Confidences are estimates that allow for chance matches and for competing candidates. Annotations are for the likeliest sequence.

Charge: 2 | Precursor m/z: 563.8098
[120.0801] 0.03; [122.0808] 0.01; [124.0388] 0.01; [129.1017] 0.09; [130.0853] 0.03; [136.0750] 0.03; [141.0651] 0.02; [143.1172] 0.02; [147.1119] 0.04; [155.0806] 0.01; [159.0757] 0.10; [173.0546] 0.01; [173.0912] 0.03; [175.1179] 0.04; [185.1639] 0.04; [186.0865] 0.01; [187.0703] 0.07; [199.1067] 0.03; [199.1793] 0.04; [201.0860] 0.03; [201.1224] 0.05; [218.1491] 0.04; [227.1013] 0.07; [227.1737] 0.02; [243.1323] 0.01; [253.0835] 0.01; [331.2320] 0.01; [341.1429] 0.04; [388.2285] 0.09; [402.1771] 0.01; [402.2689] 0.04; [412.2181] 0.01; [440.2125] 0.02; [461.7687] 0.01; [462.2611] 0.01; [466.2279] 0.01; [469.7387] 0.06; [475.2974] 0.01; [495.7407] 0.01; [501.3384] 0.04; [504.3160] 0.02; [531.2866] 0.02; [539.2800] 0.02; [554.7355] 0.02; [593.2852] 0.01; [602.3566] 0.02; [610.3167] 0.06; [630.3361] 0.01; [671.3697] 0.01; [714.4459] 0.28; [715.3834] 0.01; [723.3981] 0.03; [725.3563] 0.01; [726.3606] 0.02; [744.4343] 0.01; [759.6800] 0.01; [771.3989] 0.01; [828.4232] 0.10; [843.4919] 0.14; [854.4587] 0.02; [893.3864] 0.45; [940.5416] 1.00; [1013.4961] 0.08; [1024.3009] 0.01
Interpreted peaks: 147.1119 -> y1+ | 218.1491 -> y2+ | 331.2320 -> y3+ | 402.2689 -> y4+ | 501.3384 -> y5+ | 714.4459 -> y7+ | 843.4919 -> y8+ | 940.5416 -> y9+ | 187.0703 -> b2+ | 129.1017 -> y1-H2O+ | 130.0853 -> y1-NH3+ | 201.1224 -> y2-NH3+ | 461.7687 -> y9-H2O++ | 462.2611 -> y9-NH3++ | 159.0757 -> a2+ | 199.1067 -> int EP-CO | 227.1013 -> int EP | 341.1429 -> int PEN | 440.2125 -> int PENV | 539.2800 -> int PENVV | 610.3167 -> int PENVVA
Peptide: GEPENVVALAK - near certain
Modified residues: none
Calculated mass: 1125.6030 Da
Mass error: +1.8 ppm
Bonds covered: 8 of 10
Observed mass: 1125.605 Da

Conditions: The specimen is from Arabidopsis thaliana. Sample conditions: strain: Col-0; extract: anti-YFP co-immunoprecipitate. The proteins underwent trypsin digestion. Mass spectrometer used: Q Exactive. Note that fragments of known charge are reported as if singly charged.